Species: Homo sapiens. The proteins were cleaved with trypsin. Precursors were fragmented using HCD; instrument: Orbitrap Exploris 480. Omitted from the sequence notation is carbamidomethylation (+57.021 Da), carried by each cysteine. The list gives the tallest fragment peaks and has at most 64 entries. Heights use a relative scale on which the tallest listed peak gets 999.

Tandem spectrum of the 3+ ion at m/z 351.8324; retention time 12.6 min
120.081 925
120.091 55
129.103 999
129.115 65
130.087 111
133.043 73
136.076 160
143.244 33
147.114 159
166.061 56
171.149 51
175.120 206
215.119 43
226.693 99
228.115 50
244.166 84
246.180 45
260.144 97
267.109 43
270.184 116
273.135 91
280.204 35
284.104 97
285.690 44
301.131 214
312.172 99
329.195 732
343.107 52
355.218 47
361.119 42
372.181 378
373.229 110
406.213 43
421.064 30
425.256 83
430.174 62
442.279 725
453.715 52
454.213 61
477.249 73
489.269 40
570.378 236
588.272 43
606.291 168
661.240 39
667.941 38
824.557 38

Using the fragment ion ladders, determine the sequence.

Precursor m/z 351.8324 at 3+ works out to 1052.475 Da neutral mass.

y series, C-terminal residue first, counted from water plus a proton (19.018):
y1 147.114: +128.096 = K
y2 246.180: +99.066 = V
y3 406.213: +160.033 = C(+57.02)
y4 477.249: +71.036 = A
y5 606.291: +129.042 = E
Step from the final y ion to the whole peptide (MH+): 447.19 = an unassigned stretch

Sequence with mass gaps: <gap 447.19>EACVK.

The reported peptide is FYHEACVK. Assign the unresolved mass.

- FYH: calculated 447.191, observed 447.19
Total: 1052.475 Da calculated, 1052.475 Da from the precursor.

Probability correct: 99%
Identified fragments:
* 120.081 = imm. F
* 129.103 = y_1-H2O
* 130.087 = y_1-NH3
* 133.043 = imm. C(cam)
* 136.076 = imm. Y
* 147.114 = y_1
* 246.180 = y_2
* 343.107 = int. EAC-H2O
* 361.119 = int. EAC
* 372.181 = y_6++
* 406.213 = y_3
* 430.174 = int. YHE
* 453.715 = y_7++
* 477.249 = y_4
* 588.272 = y_5-H2O
* 606.291 = y_5